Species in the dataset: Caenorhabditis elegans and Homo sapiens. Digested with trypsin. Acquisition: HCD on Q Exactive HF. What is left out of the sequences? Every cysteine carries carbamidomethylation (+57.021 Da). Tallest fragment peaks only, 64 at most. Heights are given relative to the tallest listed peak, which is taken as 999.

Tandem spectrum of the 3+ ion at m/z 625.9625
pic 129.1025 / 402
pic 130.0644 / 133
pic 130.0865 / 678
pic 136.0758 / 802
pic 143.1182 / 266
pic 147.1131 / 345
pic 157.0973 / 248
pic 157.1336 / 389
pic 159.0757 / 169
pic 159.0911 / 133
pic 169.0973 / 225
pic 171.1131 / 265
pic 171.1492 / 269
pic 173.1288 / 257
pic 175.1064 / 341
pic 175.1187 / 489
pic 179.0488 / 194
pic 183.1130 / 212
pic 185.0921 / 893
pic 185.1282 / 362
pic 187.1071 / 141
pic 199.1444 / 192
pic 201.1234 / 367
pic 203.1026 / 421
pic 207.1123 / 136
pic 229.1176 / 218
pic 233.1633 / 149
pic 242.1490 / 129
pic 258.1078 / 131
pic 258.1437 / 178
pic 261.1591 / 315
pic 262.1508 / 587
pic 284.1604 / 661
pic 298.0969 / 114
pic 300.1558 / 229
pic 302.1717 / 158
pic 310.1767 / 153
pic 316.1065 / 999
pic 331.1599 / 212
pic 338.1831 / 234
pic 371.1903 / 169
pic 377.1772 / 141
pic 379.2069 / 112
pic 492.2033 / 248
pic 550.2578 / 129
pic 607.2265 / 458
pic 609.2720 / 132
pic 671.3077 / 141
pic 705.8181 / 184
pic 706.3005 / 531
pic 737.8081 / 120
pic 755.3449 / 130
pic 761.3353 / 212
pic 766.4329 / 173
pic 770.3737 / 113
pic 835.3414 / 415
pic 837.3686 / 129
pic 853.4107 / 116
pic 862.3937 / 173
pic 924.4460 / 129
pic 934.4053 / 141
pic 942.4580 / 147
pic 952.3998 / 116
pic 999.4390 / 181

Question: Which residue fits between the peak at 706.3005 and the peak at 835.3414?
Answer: Peak-to-peak difference 129.0409; matches glutamate (E), residue mass 129.0426.

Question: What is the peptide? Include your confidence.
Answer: LQHYEVTAVEVDDDSR
Confidence: 99%

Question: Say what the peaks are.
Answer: 136.0758 -> imm. Y | 175.1187 -> y1 | 242.1490 -> b2 | 262.1508 -> y2 | 300.1558 -> int(AVE) | 377.1772 -> y3 | 379.2069 -> b3 | 492.2033 -> y4 | 607.2265 -> y5 | 671.3077 -> b5 | 706.3005 -> y6 | 770.3737 -> b6 | 835.3414 -> y7 | 853.4107 -> b7-H2O | 924.4460 -> b8-H2O | 934.4053 -> y8 | 942.4580 -> b8

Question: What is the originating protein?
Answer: Fibronectin type-III domain-containing protein (let-805, Q9UB28, Caenorhabditis elegans), residues 264 to 279.